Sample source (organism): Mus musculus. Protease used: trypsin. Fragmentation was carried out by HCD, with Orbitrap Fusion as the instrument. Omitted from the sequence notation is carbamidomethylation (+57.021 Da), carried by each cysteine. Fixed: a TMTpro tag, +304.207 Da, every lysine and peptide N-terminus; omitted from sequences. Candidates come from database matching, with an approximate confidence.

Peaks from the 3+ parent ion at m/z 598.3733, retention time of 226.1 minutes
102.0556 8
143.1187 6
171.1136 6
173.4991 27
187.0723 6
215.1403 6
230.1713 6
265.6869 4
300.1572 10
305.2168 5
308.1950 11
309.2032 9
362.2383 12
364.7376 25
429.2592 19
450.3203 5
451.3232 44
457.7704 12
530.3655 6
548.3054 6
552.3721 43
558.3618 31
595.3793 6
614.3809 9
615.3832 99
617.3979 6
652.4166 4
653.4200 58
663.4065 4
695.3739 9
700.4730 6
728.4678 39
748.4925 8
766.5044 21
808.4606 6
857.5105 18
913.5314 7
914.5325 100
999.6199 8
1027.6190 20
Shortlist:
#1 GPVGLEGLLTTK | very high, 99%
Modified residues: only the fixed ones; Molecular formula: C69[13C]14H143N15[15N]4O23; Calculated mass: 1792.0955 Da; Precursor error: +1.4 ppm; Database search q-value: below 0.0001; From protein: Delta-1-pyrroline-5-carboxylate synthase (Aldh18a1, Q9Z110); Taxon: Mus musculus; Observed mass: 1792.098 Da
Matched peaks:
| m/z | ion |
|---|---|
| 102.0556 | Imm-E |
| 143.1187 | int(GL-CO) |
| 171.1136 | int(GL) |
| 187.0723 | int(EG) |
| 215.1403 | int(LT) |
| 300.1572 | int(GLE) |
| 305.2168 | whole tag |
| 362.2383 | b1 |
| 451.3232 | y1 |
| 530.3655 | a3 |
| 552.3721 | y2 |
| 558.3618 | b3 |
| 615.3832 | b4 |
| 653.4200 | y3 |
| 700.4730 | a5 |
| 728.4678 | b5 |
| 748.4925 | y4-H2O |
| 766.5044 | y4 |
| 857.5105 | b6 |
| 914.5325 | b7 |
| 999.6199 | a8 |
| 1027.6190 | b8 |